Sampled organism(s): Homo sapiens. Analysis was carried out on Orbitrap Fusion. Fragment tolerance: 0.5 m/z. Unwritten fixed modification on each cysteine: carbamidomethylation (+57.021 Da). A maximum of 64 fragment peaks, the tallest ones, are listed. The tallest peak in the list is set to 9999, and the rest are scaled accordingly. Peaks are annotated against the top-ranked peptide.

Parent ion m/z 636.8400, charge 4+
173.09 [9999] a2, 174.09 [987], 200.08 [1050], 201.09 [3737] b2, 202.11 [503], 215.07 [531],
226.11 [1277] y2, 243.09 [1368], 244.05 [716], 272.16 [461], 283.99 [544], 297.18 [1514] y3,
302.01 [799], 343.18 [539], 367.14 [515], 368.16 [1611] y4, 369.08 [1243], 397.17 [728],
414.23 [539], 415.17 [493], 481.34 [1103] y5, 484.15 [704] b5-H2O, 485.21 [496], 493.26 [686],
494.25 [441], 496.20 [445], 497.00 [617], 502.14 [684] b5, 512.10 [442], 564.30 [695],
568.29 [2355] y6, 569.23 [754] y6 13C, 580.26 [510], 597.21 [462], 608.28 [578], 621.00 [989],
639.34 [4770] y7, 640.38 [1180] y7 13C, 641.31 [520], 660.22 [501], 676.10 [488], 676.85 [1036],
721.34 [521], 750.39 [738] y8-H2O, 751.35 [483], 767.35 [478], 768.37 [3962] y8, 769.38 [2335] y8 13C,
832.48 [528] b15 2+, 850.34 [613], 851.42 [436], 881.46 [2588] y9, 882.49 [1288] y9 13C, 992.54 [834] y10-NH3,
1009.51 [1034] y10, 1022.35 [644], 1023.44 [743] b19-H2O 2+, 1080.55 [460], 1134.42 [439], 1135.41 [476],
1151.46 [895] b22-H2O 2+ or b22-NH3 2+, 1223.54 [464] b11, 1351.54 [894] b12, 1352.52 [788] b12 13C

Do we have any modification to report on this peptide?
Yes, this peptide carries a heavy SILAC label on K10 and a heavy SILAC label on K24.

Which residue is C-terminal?
Lysine (K)

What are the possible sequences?
SLEGDLEDLK[Label:13C(6)15N(2)]DQIAQLEASLAAAK[Label:13C(6)15N(2)] (secure)

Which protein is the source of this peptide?
Lamin-B1 (LMNB1, P20700), residues 158 to 181.

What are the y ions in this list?
y2, y3, y4, y5, y6, y7, y8, y9 and y10.